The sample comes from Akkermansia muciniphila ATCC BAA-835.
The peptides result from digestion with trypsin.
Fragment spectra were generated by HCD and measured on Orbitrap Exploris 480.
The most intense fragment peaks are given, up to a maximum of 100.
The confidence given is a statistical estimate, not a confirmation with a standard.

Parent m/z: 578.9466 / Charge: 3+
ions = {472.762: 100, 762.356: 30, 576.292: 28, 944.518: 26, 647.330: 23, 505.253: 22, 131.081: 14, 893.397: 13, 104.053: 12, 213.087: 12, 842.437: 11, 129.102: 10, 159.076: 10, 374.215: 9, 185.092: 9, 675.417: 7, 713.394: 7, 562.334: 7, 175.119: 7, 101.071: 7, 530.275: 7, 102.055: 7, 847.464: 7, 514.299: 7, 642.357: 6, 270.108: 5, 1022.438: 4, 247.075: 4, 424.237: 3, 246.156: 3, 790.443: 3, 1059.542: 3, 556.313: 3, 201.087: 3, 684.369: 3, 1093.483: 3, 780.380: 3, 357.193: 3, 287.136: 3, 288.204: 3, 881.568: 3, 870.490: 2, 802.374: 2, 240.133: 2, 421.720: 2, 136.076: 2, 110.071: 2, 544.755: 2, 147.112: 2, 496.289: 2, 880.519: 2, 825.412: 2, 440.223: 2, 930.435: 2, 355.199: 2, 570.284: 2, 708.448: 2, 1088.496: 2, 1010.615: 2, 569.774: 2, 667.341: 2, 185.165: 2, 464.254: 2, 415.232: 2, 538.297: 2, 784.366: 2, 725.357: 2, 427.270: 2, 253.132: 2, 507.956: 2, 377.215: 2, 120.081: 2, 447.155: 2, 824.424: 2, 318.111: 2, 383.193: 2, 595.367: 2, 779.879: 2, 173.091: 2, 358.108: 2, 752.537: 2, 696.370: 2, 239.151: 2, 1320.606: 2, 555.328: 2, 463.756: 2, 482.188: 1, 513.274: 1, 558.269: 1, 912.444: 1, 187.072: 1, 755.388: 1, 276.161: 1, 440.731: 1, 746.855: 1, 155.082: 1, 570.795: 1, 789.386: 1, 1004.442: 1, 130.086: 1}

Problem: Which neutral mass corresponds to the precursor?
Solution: 1733.818 Da, the result of (m/z minus 1.00728) times 3.

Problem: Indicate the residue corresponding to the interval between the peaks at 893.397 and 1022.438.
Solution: Here the gap is 129.041, a match for glutamate (E) with its residue mass of 129.043.

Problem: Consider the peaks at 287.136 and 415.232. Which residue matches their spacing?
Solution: The gap is 128.096, which matches lysine (K), residue mass 128.095.

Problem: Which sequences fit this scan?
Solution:
1. SAQKVQAEMDAAMQAR, 99%

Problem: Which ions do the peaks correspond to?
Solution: 101.071 [imm Q] | 102.055 [imm E] | 104.053 [imm M] | 131.081 [a2] | 159.076 [b2] | 173.091 [int. AE-CO] | 175.119 [y1] | 187.072 [int. DA] | 201.087 [int. AE] | 246.156 [y2] | 247.075 [int. MD] | 253.132 [y4^2+] | 270.108 [b3-NH3] | 287.136 [b3] | 318.111 [int. MDA] | 374.215 [y3] | 415.232 [b4] | 421.720 [b8^2+] | 427.270 [int. AQKV] | 447.155 [int. AEMD] | 496.289 [b5-H2O] | 505.253 [y4] | 514.299 [b5] | 544.755 [b10^2+] | 576.292 [y5] | 642.357 [b6] | 647.330 [y6] | 696.370 [b7-NH3] | 713.394 [b7] | 762.356 [y7] | 779.879 [y14-H2O^2+] | 780.380 [y14-H2O^2+ iso1] | 824.424 [b8-H2O] | 825.412 [b8-NH3] | 842.437 [b8] | 893.397 [y8] | 1022.438 [y9] | 1088.496 [b10] | 1093.483 [y10] | 1320.606 [y12]

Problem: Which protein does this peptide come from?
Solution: Mucin-associated surface protein (MASP) (Amuc_0866, B2UQG4), residues 104 to 119.

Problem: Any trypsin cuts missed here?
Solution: The chain stayed uncut after K4, which makes 1.

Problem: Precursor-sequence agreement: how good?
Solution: Error -0.5 ppm vs. calculated m/z 578.9469.